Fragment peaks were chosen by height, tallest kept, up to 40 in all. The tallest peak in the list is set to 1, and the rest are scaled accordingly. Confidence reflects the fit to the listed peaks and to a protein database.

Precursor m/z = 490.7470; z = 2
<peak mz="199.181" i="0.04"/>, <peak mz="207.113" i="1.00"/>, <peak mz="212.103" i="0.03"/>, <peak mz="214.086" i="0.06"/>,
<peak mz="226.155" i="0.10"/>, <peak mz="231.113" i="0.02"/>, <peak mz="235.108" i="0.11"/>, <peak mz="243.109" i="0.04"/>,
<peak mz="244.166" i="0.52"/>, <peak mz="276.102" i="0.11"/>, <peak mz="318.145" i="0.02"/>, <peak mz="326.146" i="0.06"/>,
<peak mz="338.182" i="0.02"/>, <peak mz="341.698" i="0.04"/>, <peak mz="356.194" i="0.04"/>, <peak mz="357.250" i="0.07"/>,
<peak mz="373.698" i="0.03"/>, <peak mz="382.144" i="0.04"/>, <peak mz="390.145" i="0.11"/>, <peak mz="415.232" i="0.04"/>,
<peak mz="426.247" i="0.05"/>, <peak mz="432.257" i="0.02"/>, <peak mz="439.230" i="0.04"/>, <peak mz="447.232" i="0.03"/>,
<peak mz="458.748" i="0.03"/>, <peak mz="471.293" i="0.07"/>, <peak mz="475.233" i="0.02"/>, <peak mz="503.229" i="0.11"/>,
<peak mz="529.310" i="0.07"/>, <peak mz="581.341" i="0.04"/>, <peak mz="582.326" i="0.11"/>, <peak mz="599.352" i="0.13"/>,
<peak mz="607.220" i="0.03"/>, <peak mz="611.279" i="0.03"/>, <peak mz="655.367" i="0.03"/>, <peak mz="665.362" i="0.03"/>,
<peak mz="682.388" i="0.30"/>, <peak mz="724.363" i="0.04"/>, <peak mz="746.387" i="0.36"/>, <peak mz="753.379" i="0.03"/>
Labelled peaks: 207.11: a_2 | 244.17: y_2 | 746.39: y_6 | 682.39: y_6-CH4SO | 599.35: y_5 | 503.23: internal M[Oxidation]QNL | 390.15: internal M[Oxidation]QN | 276.10: internal M[Oxidation]Q | 582.33: y_5-NH3 | 235.11: b_2 | 226.16: y_2-H2O | 471.29: y_4 | 357.25: y_3 | 341.70: y_6-CH4SO++ | 415.23: y_7-CH4SO++ | 243.11: internal QN | 356.19: internal QNL | 382.14: b_3 | 447.23: y_7++ | 458.75: parent-CH4SO++ | 607.22: b_5-NH3 | 373.70: y_6++ | 318.15: b_3-CH4SO
Putative IDs:
- SFM[Oxidation]QNLPK	99%
Modifications: oxidation on M3; Elemental formula: C43H69N11O13S; Precursor mass error: -0.3 ppm; Intensity explained: 84%; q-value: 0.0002; Order not fixed by the main ion series: P7-K8

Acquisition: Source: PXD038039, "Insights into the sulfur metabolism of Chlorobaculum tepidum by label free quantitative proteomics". Organism: Chlorobaculum tepidum TLS. The protease here was trypsin. Fragmentation used: HCD.